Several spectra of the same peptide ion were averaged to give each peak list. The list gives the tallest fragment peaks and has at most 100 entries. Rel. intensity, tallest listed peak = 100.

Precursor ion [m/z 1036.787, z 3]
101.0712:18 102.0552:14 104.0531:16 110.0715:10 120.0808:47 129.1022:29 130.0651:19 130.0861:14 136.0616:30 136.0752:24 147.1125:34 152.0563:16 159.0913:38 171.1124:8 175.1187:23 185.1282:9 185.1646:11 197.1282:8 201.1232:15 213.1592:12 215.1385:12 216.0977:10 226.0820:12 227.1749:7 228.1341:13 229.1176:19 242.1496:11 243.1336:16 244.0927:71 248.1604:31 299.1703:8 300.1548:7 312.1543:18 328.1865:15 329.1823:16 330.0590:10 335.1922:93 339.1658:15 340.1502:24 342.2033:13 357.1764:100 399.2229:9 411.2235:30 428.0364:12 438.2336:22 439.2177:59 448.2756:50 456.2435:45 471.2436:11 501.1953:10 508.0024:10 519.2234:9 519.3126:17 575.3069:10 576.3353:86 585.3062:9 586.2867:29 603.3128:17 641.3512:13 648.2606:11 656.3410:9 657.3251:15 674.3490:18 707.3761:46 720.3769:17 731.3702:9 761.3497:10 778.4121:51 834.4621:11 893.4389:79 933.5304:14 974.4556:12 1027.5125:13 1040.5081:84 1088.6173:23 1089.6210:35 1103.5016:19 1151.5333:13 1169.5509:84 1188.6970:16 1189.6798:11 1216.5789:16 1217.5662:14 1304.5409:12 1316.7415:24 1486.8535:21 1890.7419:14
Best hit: QDIVFAGGGEELCWEMACEFDAMGALSTK
Estimated probability: 0.99
Chemical formula: C134H202N32O45S4
Theoretical neutral mass: 3107.3385 Da
Matched intensity: 71%
Bond coverage: 20 of 28
Protein: 3-oxoacyl-[acyl-carrier-protein] synthase 1 (fabB, P0A953)
Protein's organism: Escherichia coli
Residues whose order the peaks leave open: Q1-D2, G8-E10, C13-C18
Fragment annotation:
357.18: b3+
335.19: y3+
576.34: y6+
1040.51: y10+
1169.55: y11+
893.44: y9+
244.09: b2+
439.22: b4-NH3+
778.41: y8+
448.28: y4+
120.08: imm(F)
707.38: y7+
456.24: b4+
147.11: y1+
248.16: y2+
586.29: b5-NH3+
129.10: y1-H2O+
340.15: b3-NH3+
438.23: b4-H2O+
1103.50: b11+
229.12: internal-DI
674.35: b6+
101.07: a1+
519.31: y5+
603.31: b5+
329.18: a3+
104.05: imm(M)
243.13: internal-EL
1216.58: b12+
339.17: b3-H2O+
328.19: internal-DIV
657.33: b6-NH3+
201.12: internal-LS
1217.57: b12+ isotope
102.06: imm(E)
130.09: y1-NH3+
1151.53: y11-H2O+
213.16: internal-IV
974.46: b10+
215.14: internal-EL-CO
226.08: b2-H2O+
242.15: internal-GAL
185.16: internal-IV-CO
216.10: a2+
656.34: b6-H2O+
585.31: b5-H2O+
731.37: b7+
185.13: internal-AL

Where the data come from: Sampled organism(s): Escherichia coli. Dissociation method: HCD.